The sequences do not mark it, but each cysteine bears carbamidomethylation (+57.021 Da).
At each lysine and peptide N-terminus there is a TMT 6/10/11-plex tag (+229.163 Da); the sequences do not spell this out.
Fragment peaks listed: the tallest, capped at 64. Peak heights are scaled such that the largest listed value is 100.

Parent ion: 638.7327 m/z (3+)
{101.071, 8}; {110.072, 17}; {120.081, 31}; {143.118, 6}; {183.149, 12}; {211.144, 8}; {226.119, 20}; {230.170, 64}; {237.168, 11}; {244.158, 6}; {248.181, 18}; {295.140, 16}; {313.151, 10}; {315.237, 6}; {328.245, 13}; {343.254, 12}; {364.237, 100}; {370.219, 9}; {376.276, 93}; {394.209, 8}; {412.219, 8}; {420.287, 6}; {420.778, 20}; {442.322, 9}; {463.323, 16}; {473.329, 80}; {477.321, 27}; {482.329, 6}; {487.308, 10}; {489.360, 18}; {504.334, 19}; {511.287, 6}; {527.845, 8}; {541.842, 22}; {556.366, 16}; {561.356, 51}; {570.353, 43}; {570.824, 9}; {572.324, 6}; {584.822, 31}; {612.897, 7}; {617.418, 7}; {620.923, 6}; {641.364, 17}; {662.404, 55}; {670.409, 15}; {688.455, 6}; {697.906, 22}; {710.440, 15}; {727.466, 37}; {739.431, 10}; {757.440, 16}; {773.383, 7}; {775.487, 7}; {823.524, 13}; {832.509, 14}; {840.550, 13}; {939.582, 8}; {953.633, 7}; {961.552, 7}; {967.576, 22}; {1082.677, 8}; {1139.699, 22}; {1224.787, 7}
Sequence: RLLDLLEGLTGQK
ID confidence: near certain
PTMs: only the fixed ones
Share of listed intensity explained: 54%
Bond coverage: 9 of 12
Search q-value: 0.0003
Source protein: Dystrophin (Dmd, P11531)
Residues: 49-61
Protein's organism: Mus musculus
Precursor neutral mass: 1913.176 Da
Order not shown by the fragments: R1-D4
Annotation: {"376.276": "y1", "504.334": "y2", "561.356": "y3", "662.404": "y4", "775.487": "y5", "832.509": "y6", "961.552": "y7", "727.466": "b4", "364.237": "b4++", "840.550": "b5", "420.778": "b5++", "953.633": "b6", "477.321": "b6++", "1082.677": "b7", "541.842": "b7++", "1139.699": "b8", "570.353": "b8++", "487.308": "y2-NH3", "244.158": "y2-NH3++", "482.329": "b2-NH3", "710.440": "b4-NH3", "823.524": "b5-NH3", "101.071": "imm(Q)", "230.170": "cleaved tag"}

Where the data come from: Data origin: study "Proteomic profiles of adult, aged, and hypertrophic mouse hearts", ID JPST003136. The origin of the sample is Mus musculus. The sample: strain: C57BL/6J; material: heart left ventricle. The peptides result from digestion with trypsin. The instrument in this experiment was Q Exactive; ions were fragmented by HCD.